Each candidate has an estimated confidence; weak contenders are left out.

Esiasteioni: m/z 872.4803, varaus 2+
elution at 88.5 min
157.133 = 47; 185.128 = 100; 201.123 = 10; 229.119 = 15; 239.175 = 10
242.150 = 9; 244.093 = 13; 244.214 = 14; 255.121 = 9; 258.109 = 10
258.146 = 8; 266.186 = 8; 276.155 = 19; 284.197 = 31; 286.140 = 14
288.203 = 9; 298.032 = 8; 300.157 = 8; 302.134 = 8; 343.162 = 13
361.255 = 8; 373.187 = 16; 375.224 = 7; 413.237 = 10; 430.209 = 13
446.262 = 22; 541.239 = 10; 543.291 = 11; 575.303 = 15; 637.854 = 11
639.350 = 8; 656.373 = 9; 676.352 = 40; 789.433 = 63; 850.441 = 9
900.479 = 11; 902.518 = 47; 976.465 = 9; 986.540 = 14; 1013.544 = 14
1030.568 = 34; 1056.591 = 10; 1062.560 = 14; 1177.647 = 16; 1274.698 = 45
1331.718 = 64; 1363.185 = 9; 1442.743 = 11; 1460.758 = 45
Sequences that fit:
1. ALVEGPFQLLTEAVEK [0.99]
Mods: none; Elemental formula: C80H130N18O25; Theoretical neutral mass: 1742.9455 Da; Mass error: +0.3 ppm; Cleavages seen: 13 of 15; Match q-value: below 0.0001; Protein match: Small nuclear ribonucleoprotein Sm D2 (EHI_108640, C4M843); Protein's organism: Entamoeba histolytica; Precursor neutral mass: 1742.946 Da; Residues whose order the peaks leave open: A1-L2, E15-K16
Explained peaks: a2+ = 157.133; b2+ = 185.128; int(VE-CO) = 201.123; int(VE) = 229.119; int(QL) = 242.150; y2-H2O+ = 258.146; b3-H2O+ = 266.186; y2+ = 276.155; b3+ = 284.197; int(VEG) = 286.140; int(EAV) = 300.157; int(TEA) = 302.134; int(PFQ) = 373.187; y3+ = 375.224; b4+ = 413.237; int(GPFQ) = 430.209; y4+ = 446.262; y5+ = 575.303; y11++ = 637.854; y6+ = 676.352; y7+ = 789.433; y8+ = 902.518; y9-NH3+ = 1013.544; y9+ = 1030.568; y10+ = 1177.647; y11+ = 1274.698; y12+ = 1331.718; y13-H2O+ = 1442.743; y13+ = 1460.758

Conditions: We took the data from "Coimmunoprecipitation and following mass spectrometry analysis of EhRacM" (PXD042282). Sampled organism(s): Entamoeba histolytica HM-1:IMSS. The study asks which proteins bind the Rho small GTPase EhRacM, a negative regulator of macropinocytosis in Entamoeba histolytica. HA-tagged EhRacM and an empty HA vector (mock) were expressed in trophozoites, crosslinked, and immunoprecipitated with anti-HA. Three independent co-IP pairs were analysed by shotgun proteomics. Protease for the digest: trypsin. Acquisition was done on Orbitrap Fusion Lumos.